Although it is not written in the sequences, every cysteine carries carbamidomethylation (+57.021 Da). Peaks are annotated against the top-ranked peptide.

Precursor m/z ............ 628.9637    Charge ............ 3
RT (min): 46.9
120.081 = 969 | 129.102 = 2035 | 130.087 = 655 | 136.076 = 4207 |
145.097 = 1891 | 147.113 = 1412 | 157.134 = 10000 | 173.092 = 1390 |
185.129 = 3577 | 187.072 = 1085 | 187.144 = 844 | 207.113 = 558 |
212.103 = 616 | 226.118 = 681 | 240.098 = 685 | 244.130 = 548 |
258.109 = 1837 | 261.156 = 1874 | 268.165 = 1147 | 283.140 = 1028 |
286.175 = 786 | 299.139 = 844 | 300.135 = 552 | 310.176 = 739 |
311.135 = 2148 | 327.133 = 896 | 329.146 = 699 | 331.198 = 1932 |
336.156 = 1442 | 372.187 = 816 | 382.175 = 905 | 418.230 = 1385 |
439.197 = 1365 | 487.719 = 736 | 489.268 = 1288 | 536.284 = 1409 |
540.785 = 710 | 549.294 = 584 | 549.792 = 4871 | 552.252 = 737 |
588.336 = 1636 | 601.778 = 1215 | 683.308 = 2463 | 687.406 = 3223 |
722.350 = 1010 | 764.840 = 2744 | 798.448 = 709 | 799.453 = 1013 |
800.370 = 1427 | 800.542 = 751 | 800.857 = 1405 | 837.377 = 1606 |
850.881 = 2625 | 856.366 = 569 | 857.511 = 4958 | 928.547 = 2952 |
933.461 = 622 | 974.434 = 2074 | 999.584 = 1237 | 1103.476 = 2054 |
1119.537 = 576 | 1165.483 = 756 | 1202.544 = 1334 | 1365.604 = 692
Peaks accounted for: 147.11 is y1 | 261.16 is y2 | 536.28 is y4 | 722.35 is y6 | 837.38 is y7 | 974.43 is y8 | 487.72 is y8(2+) | 1103.48 is y9 | 1202.54 is y10 | 601.78 is y10(2+) | 1365.60 is y11 | 683.31 is y11(2+) | 764.84 is y12(2+) | 850.88 is y14(2+) | 185.13 is b2 | 286.18 is b3 | 129.10 is y1-H2O | 130.09 is y1-NH3 | 244.13 is y2-NH3 | 372.19 is y3-NH3 | 268.17 is b3-H2O | 157.13 is a2 | 145.10 is internal-TA-CO | 173.09 is internal-TA | 187.07 is internal-DA | 299.14 is internal-YY-CO | 327.13 is internal-YY | 336.16 is internal-TAY | 120.08 is immonium F | 136.08 is immonium Y
Possible identities:
#1 ALTAYYVEHDADFQNK (prob. 99%)
Bonds covered: 12 of 15
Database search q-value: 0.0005
Cleavage: one end was not made by the enzyme

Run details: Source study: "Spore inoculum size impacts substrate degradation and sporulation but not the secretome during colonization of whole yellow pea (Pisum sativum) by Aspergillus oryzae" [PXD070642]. The study covers Lathyrus oleraceus and Aspergillus oryzae RIB40. Conditions of this sample: material: aqueous extract of colonized pea; time: 7 days; medium: whole yellow pea (solid-state fermentation). Proteolysis was carried out with trypsin. The mass spectrometer was Orbitrap Exploris 480.